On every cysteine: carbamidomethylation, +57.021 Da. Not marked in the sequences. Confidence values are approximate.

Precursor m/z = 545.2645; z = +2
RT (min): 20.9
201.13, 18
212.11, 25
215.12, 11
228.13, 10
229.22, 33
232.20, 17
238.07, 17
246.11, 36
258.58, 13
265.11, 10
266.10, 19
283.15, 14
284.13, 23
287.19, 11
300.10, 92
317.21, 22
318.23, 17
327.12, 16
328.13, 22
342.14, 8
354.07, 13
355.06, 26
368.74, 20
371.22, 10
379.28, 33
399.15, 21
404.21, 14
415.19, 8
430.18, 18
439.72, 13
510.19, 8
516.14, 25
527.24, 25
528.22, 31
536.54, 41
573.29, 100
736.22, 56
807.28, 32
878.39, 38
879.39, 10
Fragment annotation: y2 +GR (232.20); y3 +F (379.28); y4 +H (516.14); y5 +G (573.29); y5^2 (287.19); y6 +Y (736.22); y6^2 (368.74); y7 +A (807.28); y7^2 (404.21); y8 +A (878.39); y8^2 (439.72); b2 +QT[-18.0106] (212.11); b3 +A (283.15); b4 +A (354.07); y2-17 (215.12); b3-18 (265.11); b3-17 (266.10); parent-18^2 (536.54); y8 isotope (879.39)
Peptide: QT[-18.0106]AAYGHFGR 0.90
Monoisotopic mass: 1088.5152 Da | Share of listed intensity explained: 51% | Bonds covered: 7 of 9 | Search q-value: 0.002 | Protein: S-adenosylmethionine synthase (metK, P54419) | Position in protein: 368-377 | Observed mass: 1088.514 Da | Stretches of unproven order: Q1-T2, G9-R10

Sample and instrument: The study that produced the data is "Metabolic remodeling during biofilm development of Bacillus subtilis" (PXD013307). Sampled organism(s): Bacillus subtilis subsp. subtilis NCIB 3610 = ATCC 6051 = DSM 10. Sample conditions: strain: NCIB 3610; material: pellicle biofilm cells; time: 28 h. Protease: trypsin. Note that fragmentation was by HCD. The fragment scans are low resolution (about ±0.5 m/z).